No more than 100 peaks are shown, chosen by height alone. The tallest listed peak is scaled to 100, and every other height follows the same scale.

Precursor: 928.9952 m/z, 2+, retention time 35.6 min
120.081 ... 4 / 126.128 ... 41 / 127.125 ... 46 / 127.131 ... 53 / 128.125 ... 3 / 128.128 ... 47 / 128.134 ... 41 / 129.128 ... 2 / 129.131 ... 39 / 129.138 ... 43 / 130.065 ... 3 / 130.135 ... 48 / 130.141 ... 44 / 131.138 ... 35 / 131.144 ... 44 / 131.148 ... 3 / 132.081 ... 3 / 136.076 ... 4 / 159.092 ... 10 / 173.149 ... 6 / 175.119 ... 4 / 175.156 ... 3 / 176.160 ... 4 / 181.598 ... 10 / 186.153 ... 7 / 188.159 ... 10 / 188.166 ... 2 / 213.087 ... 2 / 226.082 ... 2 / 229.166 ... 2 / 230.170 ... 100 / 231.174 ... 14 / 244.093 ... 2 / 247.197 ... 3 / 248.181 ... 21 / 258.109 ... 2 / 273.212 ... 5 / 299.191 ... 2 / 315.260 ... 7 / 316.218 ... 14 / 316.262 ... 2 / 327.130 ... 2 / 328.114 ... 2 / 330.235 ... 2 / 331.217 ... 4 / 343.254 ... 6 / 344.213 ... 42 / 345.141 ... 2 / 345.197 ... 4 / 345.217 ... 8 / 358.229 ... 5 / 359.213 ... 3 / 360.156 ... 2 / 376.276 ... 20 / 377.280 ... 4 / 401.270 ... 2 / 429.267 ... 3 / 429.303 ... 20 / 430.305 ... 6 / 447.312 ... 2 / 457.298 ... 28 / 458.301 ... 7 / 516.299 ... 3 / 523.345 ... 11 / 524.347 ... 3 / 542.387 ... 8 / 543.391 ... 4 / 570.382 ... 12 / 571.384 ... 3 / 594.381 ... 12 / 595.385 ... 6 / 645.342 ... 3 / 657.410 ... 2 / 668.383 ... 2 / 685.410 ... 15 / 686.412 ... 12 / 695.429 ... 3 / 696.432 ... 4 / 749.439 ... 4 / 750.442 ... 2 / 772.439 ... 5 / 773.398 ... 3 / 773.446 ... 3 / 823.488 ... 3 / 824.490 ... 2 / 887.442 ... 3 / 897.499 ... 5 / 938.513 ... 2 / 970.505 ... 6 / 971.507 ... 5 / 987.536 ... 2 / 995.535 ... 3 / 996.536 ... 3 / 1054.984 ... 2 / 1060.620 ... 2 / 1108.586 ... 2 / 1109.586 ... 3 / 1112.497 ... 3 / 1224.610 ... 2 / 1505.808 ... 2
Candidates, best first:
- (+229.16)-NLIDSM(+15.99)DQTAFK(+229.16) (99%)
Modified residues: a TMT 6/10/11-plex tag on the N-terminus, oxidation on M6 and a TMT 6/10/11-plex tag on K12
Molecular formula: C75[13C]8H135N17[15N]2O26S
Calculated monoisotopic mass: 1855.9755 Da
Error: +0.2 ppm
Matched intensity: 82%
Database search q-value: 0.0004
Protein's organism: Rattus norvegicus
Residues whose order the peaks leave open: none
Ions assigned:
  120.081 immonium F
  126.128 reporter
  127.125 reporter
  127.131 reporter
  128.125 reporter
  128.128 reporter
  128.134 reporter
  129.128 reporter
  129.131 reporter
  129.138 reporter
  130.135 reporter
  130.141 reporter
  131.138 reporter
  131.144 reporter
  131.148 reporter
  230.170 cleaved tag
  231.174 cleaved tag isotope
  316.218 a1
  327.130 internal DQT-H2O
  344.213 b1
  345.141 internal DQT
  345.217 b1 isotope
  376.276 y1
  377.280 y1 isotope
  429.303 a2
  430.305 a2 isotope
  457.298 b2
  458.301 b2 isotope
  523.345 y2
  524.347 y2 isotope
  542.387 a3
  543.391 a3 isotope
  570.382 b3
  571.384 b3 isotope
  594.381 y3
  595.385 y3 isotope
  657.410 a4
  668.383 b4-NH3
  685.410 b4
  686.412 b4 isotope
  695.429 y4
  772.439 b5
  773.446 b5 isotope
  823.488 y5
  824.490 y5 isotope
  938.513 y6
  970.505 b7-CH4SO
  971.507 b7-CH4SO isotope
  1108.586 y8-CH4SO
  1109.586 y8-CH4SO isotope

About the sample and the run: This sample is of Rattus norvegicus origin. Conditions of this sample: material: whole brain. The enzyme used for digestion was trypsin. Recorded with HCD fragmentation (instrument: Orbitrap Fusion).